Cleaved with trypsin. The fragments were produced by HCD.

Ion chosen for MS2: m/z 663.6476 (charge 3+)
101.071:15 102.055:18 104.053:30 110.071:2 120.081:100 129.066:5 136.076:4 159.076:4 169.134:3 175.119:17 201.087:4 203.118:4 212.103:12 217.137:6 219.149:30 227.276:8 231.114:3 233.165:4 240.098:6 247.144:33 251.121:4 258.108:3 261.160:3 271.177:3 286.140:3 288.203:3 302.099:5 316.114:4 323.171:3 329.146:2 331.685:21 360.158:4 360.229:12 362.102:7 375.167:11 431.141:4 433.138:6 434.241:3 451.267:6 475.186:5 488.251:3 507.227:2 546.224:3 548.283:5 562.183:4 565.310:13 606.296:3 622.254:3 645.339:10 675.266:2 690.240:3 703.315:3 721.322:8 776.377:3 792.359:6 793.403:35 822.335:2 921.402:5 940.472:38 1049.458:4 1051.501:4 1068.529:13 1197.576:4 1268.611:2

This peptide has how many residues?
A total of 16 residues.

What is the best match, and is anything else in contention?
VFIMDDAEQFMPNYLR (high, 99%)

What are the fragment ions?
120.081 is imm(F), 940.472 is y7, 793.403 is y6, 247.144 is b2, 104.053 is imm(M), 219.149 is a2, 331.685 is y5++, 102.055 is imm(E), 175.119 is y1, 101.071 is imm(Q), 1068.529 is y8, 565.310 is y4, 212.103 is PN internal, 360.229 is b3, 375.167 is PNY internal, 645.339 is y5-NH3, 721.322 is b6, 362.102 is MDD internal, 792.359 is b7, 433.138 is MDDA internal, 451.267 is y3, 240.098 is EQ-H2O internal, 921.402 is b8, 475.186 is IMDD internal, 548.283 is y4-NH3, 302.099 is DDA internal, 1197.576 is y9, 136.076 is imm(Y), 233.165 is FI-CO internal, 201.087 is AE internal, 1049.458 is b9, 431.141 is DDAE internal, 360.158 is IMD internal, 1051.501 is y8-NH3, 316.114 is DAE internal, 261.160 is FI internal, 288.203 is y2, 488.251 is PNYL internal, 323.171 is y5-NH3++, 271.177 is y2-NH3, 434.241 is y3-NH3, 776.377 is y6-NH3, 606.296 is b5, 258.108 is EQ internal, 703.315 is b6-H2O, 507.227 is FIMD internal, 329.146 is AEQ internal, 1268.611 is y10

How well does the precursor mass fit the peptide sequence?
Calculation gives m/z 663.6463, hence an error of +1.9 ppm.

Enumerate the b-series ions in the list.
b2, b3, b5, b6, b7, b8 and b9.

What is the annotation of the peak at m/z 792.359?
The peak at m/z 792.359 is assigned to b7, which represents the first 7 residues (VFIMDDA), charge 1+.

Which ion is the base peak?
The ion observed at m/z 120.081 is imm(F). It represents the immonium ion of phenylalanine.